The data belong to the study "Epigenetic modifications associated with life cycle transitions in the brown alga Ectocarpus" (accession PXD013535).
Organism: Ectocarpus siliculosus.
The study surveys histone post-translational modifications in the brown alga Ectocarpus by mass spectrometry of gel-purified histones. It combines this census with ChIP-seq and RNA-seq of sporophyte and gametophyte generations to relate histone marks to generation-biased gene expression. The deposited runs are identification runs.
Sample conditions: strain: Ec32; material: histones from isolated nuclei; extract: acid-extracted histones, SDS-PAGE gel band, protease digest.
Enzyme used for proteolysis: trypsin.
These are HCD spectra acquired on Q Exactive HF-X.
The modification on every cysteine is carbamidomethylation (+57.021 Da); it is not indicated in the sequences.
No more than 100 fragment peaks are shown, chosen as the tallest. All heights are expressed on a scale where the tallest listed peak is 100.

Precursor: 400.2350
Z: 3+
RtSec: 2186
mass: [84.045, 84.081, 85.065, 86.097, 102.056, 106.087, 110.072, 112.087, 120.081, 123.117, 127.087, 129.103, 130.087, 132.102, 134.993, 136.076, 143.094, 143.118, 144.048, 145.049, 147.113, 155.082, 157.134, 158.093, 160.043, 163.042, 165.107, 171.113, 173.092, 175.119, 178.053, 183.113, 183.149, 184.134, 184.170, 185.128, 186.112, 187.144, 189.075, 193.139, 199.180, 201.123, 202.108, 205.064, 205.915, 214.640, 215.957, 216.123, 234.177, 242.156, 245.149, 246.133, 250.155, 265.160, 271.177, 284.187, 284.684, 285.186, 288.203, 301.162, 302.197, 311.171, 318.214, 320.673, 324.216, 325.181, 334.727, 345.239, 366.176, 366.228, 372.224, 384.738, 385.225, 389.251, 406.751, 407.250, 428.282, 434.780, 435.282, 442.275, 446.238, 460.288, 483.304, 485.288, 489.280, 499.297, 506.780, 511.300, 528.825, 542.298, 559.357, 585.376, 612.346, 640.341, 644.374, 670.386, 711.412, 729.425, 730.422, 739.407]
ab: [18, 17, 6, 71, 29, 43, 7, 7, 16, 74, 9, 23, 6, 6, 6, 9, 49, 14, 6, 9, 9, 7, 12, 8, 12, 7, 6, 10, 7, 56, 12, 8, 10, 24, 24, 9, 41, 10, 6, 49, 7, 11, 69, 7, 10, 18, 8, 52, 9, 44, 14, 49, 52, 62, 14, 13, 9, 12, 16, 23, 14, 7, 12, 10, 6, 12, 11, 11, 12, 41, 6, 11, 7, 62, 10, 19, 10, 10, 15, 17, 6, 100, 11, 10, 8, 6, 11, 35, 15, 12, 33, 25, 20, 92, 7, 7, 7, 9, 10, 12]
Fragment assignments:
y1 +R 175.119
y2 +L 288.203
y3 +T 389.251
y4 +A 460.288
y5 +V 559.357
b3 +GSR 301.162
b5 +PL 511.300
b6 +E 640.341
b6(2+) 320.673
b7 +V 739.407
y1-NH3 158.093
y2-NH3 271.177
y3-NH3 372.224
y4-H2O 442.275
y6-H2O 670.386
a5 483.304
a6 612.346
a7 711.412
imm(E-H2O) 84.045
imm(L/I) 86.097
imm(E) 102.056
imm(R-NH3) 112.087
Possible peptides: {"GSRPLEVATLR": "99%"}
Monoisotopic mass: 1197.6830 Da | Organism: Ectocarpus siliculosus | Neutral mass: 1197.683 Da | Residues whose order the peaks leave open: G1-R3, P4-L5